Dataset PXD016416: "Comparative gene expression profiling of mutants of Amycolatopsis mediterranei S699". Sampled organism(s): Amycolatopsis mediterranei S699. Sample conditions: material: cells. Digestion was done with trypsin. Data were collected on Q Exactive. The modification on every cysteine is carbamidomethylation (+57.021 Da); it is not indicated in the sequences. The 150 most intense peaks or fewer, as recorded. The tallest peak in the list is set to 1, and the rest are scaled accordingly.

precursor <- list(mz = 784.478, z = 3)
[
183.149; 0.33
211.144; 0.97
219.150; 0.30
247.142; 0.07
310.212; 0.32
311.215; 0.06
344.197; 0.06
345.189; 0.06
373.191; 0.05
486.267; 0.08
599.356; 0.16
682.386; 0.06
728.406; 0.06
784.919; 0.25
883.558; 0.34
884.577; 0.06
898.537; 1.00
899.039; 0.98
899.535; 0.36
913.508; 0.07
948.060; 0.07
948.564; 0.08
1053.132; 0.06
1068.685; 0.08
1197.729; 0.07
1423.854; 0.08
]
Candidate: VFPLVPAGFLLEGKPVTLVQVK [0.90]
Chemical formula: C115H187N25O27 | Explained intensity: 89% | Bonds covered: 7 of 21 | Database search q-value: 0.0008 | Protein: DUF3097 domain-containing protein (RAM_23755, A0A9R0NYX1) | Observed mass: 2350.412 Da | Order taken from the database: V1-F2, P6-L11, G13-K14, P15-K22
Peak annotations: 898.537 [y17^2+]; 899.039 [y17^2+ 13C]; 211.144 [internal PL]; 899.535 [y17^2+ 13C2]; 883.558 [y8]; 183.149 [internal PL-CO]; 310.212 [internal PLV]; 219.150 [a2]; 599.356 [y11^2+]; 1068.685 [y10]; 948.564 [y18^2+ 13C]; 486.267 [internal PAGFL]; 948.060 [y18^2+]; 247.142 [b2]; 1197.729 [y11]; 1053.132 [y20^2+]; 311.215 [internal PLV 13C]; 344.197 [b3]